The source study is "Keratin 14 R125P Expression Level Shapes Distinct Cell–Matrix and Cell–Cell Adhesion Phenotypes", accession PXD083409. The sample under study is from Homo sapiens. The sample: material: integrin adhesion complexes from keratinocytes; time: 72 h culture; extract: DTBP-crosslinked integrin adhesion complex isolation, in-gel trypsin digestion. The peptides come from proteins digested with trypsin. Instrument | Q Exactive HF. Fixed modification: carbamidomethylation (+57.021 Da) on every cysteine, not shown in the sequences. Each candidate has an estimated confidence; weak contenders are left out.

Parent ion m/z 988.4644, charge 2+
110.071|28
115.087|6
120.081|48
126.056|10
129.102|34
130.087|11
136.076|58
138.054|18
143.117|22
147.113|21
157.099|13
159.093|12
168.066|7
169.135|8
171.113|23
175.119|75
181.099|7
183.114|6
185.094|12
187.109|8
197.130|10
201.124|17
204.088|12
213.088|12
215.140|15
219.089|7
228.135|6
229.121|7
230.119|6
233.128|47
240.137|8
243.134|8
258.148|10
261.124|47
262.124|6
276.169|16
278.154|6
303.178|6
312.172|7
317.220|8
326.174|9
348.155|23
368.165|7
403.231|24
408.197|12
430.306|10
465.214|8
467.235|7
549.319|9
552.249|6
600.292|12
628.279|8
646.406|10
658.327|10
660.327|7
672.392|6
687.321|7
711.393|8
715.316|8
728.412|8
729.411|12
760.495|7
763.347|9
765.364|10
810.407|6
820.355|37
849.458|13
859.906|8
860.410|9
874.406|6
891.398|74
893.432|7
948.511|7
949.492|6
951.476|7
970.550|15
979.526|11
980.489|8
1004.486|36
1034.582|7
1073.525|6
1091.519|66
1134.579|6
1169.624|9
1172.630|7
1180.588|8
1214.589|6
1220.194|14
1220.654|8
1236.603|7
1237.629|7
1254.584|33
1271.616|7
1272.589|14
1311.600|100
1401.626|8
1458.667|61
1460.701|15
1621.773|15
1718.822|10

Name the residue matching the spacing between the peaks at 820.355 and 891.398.
The match is alanine (A): gap 71.043, residue mass 71.037.

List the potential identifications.
1. GISPYFGYSIAGNMDLDR (0.99)

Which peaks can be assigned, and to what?
175.119	y1
403.231	y3
763.347	y6
820.355	y7
891.398	y8
1004.486	y9
1091.519	y10
1254.584	y11
1311.600	y12
859.906	y15++
171.113	b2
258.148	b3
1458.667	b14
1073.525	y10-H2O
240.137	b3-H2O
143.117	a2
157.099	int. SP-CO
183.114	int. IS-H2O
185.094	int. SP
201.124	int. IS
229.121	int. DL
233.128	int. PY-CO
261.124	int. PY
348.155	int. SPY
368.165	int. YFG
465.214	int. PYFG
628.279	int. PYFGY
715.316	int. PYFGYS
120.081	F immonium
136.076	Y immonium
860.410	y15++ isotope

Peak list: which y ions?
y1, y3, y6, y7, y8, y9, y10, y11, y12 and y15.

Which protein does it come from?
Integrin alpha-6 (ITGA6, P23229), residues 466 to 483.

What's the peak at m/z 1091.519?
The ion y10 gives the peak at m/z 1091.519; it corresponds to the last 10 residues (SIAGNMDLDR), charge 1+.